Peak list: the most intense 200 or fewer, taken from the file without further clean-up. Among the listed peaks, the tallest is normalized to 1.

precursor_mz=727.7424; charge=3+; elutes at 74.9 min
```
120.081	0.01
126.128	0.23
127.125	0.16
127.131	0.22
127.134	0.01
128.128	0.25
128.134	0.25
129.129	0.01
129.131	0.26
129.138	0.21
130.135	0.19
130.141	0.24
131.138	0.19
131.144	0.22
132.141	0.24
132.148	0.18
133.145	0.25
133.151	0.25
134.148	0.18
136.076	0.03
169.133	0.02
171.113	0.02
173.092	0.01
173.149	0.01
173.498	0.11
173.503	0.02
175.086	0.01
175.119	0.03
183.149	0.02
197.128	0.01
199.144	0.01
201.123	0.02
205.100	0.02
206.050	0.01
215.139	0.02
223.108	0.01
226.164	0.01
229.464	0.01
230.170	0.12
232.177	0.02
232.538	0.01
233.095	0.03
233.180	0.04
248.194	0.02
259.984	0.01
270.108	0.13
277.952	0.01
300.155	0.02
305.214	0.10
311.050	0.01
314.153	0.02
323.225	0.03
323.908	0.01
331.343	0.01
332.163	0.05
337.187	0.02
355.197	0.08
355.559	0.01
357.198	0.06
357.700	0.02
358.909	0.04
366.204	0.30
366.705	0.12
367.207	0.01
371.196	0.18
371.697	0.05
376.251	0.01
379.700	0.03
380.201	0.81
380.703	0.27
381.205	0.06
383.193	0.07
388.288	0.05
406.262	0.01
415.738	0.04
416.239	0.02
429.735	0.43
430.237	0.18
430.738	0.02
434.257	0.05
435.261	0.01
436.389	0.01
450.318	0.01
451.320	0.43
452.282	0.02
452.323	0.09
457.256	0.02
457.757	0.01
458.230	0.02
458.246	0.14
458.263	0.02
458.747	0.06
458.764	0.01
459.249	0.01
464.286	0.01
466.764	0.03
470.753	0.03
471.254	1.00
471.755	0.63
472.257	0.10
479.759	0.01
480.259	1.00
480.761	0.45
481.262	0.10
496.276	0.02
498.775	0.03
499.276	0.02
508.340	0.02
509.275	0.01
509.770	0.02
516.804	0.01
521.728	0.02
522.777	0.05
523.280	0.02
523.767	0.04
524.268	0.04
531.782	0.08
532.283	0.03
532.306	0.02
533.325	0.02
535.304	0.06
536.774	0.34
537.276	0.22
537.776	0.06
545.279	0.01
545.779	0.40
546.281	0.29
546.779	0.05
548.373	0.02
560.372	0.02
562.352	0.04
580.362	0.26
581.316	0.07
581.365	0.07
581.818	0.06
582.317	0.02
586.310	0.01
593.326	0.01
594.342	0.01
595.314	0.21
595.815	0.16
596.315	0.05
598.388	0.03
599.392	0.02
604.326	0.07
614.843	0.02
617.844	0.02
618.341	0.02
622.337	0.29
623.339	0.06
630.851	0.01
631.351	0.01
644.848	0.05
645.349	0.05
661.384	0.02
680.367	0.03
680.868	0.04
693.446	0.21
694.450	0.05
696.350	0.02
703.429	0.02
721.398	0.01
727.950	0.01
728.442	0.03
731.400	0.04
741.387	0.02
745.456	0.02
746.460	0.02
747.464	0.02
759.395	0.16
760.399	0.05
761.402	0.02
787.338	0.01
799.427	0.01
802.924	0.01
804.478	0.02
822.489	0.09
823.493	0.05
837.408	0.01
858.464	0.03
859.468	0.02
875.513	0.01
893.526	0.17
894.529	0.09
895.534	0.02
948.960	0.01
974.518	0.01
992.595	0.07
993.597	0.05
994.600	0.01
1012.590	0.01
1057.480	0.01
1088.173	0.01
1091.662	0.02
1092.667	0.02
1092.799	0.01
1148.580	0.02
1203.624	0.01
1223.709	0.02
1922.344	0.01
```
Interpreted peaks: 126.128 (reporter ion), 127.125 (reporter ion), 127.131 (reporter ion), 127.134 (reporter ion), 128.128 (reporter ion), 128.134 (reporter ion), 129.129 (reporter ion), 129.131 (reporter ion), 129.138 (reporter ion), 130.135 (reporter ion), 130.141 (reporter ion), 131.138 (reporter ion), 131.144 (reporter ion), 132.141 (reporter ion), 132.148 (reporter ion), 133.145 (reporter ion), 133.151 (reporter ion), 134.148 (reporter ion), 171.113 (int. VA), 199.144 (int. VV), 201.123 (int. VT), 205.100 (int. TM-CO), 226.164 (y1^2+), 233.095 (int. TM), 300.155 (int. VAE), 305.214 (whole tag), 314.153 (int. VTM-H2O), 332.163 (int. VTM), 371.196 (b4-H2O^2+), 371.697 (b4-H2O^2+ isotope), 380.201 (b4^2+), 380.703 (b4^2+ isotope), 381.205 (b4^2+ 2nd isotope), 406.262 (a1), 429.735 (b5^2+), 430.237 (b5^2+ isotope), 430.738 (b5^2+ 2nd isotope), 434.257 (b1), 435.261 (b1 isotope), 451.320 (y1), 452.323 (y1 isotope), 471.254 (b6-H2O^2+), 471.755 (b6-H2O^2+ isotope), 472.257 (b6-H2O^2+ 2nd isotope), 480.259 (b6^2+), 480.761 (b6^2+ isotope), 481.262 (b6^2+ 2nd isotope), 535.304 (b2), 536.774 (b7-H2O^2+), 537.276 (b7-H2O^2+ isotope), 537.776 (b7-H2O^2+ 2nd isotope), 545.779 (b7^2+), 546.281 (b7^2+ isotope), 546.779 (b7^2+ 2nd isotope), 562.352 (y2-H2O), 580.362 (y2), 581.365 (y2 isotope), 586.310 (b8-H2O^2+), 594.342 (a3), 595.314 (b8^2+), 595.815 (b8^2+ isotope), 596.315 (b8^2+ 2nd isotope), 604.326 (b3-H2O), 622.337 (b3), 623.339 (b3 isotope), 644.848 (b9^2+), 645.349 (b9^2+ isotope), 680.367 (b10^2+), 680.868 (b10^2+ isotope), 693.446 (y3), 694.450 (y3 isotope), 731.400 (a4), 741.387 (b4-H2O), 759.395 (b4), 760.399 (b4 isotope), 761.402 (b4 2nd isotope), 804.478 (y4-H2O), 822.489 (y4), 823.493 (y4 isotope), 858.464 (b5), 859.468 (b5 isotope), 875.513 (y5-H2O), 893.526 (y5), 894.529 (y5 isotope), 895.534 (y5 2nd isotope), 992.595 (y6), 993.597 (y6 isotope), 994.600 (y6 2nd isotope), 1091.662 (y7), 1092.667 (y7 isotope)
Peptide candidates:
1) (+304.21)-ETSHVTMVVAELEK(+304.21) - confident
Modified residues: a TMTpro tag on the N-terminus and a TMTpro tag on K14
Molecular formula: C83[13C]14H163N19[15N]4O30S
Error: +2.1 ppm
Intensity explained: 81%
Bond coverage: 13 of 13
Species: Rattus norvegicus
Observed mass: 2180.205 Da

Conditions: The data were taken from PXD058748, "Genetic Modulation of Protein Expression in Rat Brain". The biological material was derived from Rattus norvegicus. The sample: material: whole brain. Cleavage enzyme: trypsin. Which instrument and fragmentation? Orbitrap Fusion and HCD.